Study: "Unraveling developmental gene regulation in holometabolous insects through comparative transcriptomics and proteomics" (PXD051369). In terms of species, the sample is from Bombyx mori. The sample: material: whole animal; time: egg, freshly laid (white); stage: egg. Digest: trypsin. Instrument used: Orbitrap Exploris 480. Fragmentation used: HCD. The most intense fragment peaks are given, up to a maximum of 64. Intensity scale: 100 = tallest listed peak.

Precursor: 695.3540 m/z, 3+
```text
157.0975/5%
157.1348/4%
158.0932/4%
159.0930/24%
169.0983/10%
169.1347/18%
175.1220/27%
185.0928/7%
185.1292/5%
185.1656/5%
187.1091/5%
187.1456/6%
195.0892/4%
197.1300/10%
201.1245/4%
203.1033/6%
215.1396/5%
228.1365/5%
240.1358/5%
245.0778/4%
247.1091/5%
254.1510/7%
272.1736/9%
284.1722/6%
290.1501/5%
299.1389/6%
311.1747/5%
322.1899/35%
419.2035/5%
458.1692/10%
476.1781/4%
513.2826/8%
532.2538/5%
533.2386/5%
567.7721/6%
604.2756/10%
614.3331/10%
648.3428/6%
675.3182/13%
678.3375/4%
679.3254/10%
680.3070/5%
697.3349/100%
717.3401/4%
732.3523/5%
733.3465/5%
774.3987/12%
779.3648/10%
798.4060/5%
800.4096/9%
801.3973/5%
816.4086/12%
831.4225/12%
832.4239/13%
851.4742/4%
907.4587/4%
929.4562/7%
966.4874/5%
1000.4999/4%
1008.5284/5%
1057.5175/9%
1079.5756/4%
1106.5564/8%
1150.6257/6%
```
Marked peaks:
b1 157.10
W immonium 159.09
b2 228.14
y2 284.17
y5 513.28
y6 614.33
b6 732.35
y7 800.41
b7 831.42
y8 929.46
y9 1000.50
y10 1057.52
Plausible peptides:
  (+57.02)-VAYHFGVPVGAEWTGTAHK, probability 0.80
  VAYH(+57.02)FGVPVGAEWTGTAHK, probability 0.05
Localization is not certain.